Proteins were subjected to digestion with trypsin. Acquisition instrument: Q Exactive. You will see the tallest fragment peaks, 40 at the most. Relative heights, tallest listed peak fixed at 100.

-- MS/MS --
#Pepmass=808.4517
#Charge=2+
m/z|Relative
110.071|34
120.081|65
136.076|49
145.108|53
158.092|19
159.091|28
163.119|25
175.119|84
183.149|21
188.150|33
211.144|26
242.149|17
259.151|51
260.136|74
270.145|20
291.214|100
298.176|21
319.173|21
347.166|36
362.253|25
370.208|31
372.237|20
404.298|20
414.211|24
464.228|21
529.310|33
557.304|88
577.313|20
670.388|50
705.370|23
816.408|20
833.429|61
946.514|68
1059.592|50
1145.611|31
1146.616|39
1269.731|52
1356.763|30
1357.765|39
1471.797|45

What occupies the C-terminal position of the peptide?
The residue is arginine (R).

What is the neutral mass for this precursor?
M = (m/z − 1.00728) × 2 = 1614.889 Da.

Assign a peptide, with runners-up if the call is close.
[iTRAQ4plex]-DSPLLLQQISAMR (confident, 99%)

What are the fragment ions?
145.108 whole tag, 158.092 y1-17, 175.119 y1, 183.149 int(PL-28), 211.144 int(PL), 242.149 int(LQ), 260.136 b1, 298.176 int(SPL), 319.173 a2, 347.166 b2, 370.208 int(LQQ), 464.228 y4, 529.310 a4, 557.304 b4, 577.313 y5, 670.388 b5, 705.370 y6, 816.408 y7-17, 833.429 y7, 946.514 y8, 1059.592 y9, 1269.731 y11, 1356.763 y12, 1357.765 y12 isotope